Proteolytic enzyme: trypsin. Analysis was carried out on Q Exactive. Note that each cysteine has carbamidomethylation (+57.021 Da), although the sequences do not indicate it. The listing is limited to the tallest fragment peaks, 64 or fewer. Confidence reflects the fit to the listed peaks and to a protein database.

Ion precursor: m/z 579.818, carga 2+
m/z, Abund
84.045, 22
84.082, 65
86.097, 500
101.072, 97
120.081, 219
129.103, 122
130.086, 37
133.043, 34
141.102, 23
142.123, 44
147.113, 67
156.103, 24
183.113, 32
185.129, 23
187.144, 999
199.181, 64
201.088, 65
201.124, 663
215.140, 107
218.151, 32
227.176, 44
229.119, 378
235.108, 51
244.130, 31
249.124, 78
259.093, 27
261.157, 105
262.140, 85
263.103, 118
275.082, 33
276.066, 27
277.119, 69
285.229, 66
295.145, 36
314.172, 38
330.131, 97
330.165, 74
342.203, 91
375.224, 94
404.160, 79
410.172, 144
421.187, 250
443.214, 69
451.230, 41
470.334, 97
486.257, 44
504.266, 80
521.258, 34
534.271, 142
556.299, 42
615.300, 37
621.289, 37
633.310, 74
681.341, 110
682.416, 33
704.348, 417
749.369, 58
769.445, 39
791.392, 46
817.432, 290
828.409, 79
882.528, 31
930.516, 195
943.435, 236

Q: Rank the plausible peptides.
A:
* DILLAEELDK: 99%

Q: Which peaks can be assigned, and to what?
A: 84.045 imm. E-H2O; 84.082 imm. K-NH3; 86.097 imm. L/I; 129.103 y1-H2O; 130.086 y1-NH3; 147.113 y1; 185.129 internal LA; 199.181 internal IL-CO; 201.088 internal AE; 201.124 a2; 227.176 internal IL; 229.119 b2; 244.130 y2-H2O; 259.093 internal EE; 262.140 y2; 314.172 internal LAE; 330.131 internal AEE; 342.203 b3; 375.224 y3; 443.214 internal LAEE; 486.257 y4-H2O; 504.266 y4; 615.300 y5-H2O; 633.310 y5; 704.348 y6; 817.432 y7; 930.516 y8
Likely interfering peptide: TIDFFLCNK (2+, m/z 579.29): 215.140 b2; 261.157 y2; 330.165 b3; 421.187 y3; 534.271 y4; 681.341 y5; 828.409 y6; 943.435 y7